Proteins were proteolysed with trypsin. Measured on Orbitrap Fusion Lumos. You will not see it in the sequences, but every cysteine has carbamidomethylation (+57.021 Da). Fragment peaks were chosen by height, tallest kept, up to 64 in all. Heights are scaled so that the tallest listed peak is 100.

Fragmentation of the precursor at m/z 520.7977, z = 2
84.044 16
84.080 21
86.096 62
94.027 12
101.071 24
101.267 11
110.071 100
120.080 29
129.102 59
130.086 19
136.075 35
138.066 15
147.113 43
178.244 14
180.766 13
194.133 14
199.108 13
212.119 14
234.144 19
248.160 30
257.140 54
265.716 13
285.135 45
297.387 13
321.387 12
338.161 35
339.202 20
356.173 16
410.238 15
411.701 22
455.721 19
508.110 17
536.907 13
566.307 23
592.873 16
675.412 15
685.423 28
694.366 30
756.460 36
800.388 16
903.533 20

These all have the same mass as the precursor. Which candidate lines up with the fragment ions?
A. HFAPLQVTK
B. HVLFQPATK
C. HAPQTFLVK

Selected: A, HFAPLQVTK.

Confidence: 99%
Annotation:
* 110.07 = immonium H
* 86.10 = immonium L/I
* 129.10 = y1-H2O
* 257.14 = a2
* 285.14 = b2
* 147.11 = y1
* 756.46 = y7
* 338.16 = b3-H2O
* 248.16 = y2
* 694.37 = b6
* 120.08 = immonium F
* 685.42 = y6
* 101.07 = immonium Q
* 566.31 = b5
* 84.08 = immonium K-NH3
* 339.20 = internal PLQ
* 903.53 = y8
* 130.09 = y1-NH3
* 356.17 = b3
* 84.04 = immonium Q-NH3
* 410.24 = internal APLQ